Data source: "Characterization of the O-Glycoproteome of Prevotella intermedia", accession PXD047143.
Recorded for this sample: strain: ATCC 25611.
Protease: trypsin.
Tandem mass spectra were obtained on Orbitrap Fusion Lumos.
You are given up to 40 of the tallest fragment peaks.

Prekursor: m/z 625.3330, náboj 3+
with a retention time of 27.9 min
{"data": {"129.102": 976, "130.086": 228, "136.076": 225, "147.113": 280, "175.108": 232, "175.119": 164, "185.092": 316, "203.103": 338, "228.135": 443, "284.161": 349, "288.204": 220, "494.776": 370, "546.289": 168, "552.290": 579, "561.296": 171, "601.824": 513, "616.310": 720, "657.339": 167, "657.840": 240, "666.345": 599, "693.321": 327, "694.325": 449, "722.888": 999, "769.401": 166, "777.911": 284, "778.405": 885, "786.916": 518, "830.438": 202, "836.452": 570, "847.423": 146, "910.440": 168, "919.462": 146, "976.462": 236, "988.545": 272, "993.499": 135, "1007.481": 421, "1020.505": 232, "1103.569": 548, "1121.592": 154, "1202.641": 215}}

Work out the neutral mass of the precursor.
It comes to 1872.977 Da, via (m/z − 1.00728) × 3.

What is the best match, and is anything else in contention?
TTVQIEVN[+0.9840]GEKKEELR
Match confidence: very strong

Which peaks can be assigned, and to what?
{"a2": 175.108, "y1": 175.119, "b2-18": 185.092, "b2": 203.103, "internal-VQ": 228.135, "b3-18": 284.161, "y2": 288.204, "y8(2+)": 494.776, "y4": 546.289, "y9(2+)": 552.290, "y10(2+)": 601.824, "y11-18(2+)": 657.339, "y11-18(2+) 13C": 657.840, "y11(2+)": 666.345, "y12(2+)": 722.888, "y13-18(2+)": 777.911, "y13-17(2+)": 778.405, "y13(2+)": 786.916, "y14(2+)": 836.452, "y8": 988.545, "y9": 1103.569, "y10": 1202.641}

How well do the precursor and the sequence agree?
The calculated m/z equals 625.3337; accordingly, the error equals -1.1 ppm.

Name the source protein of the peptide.
Por secretion system protein (CLI71_08115, A0A2A6EF27), residues 341 to 356 (other genes whose proteins hold it: 13).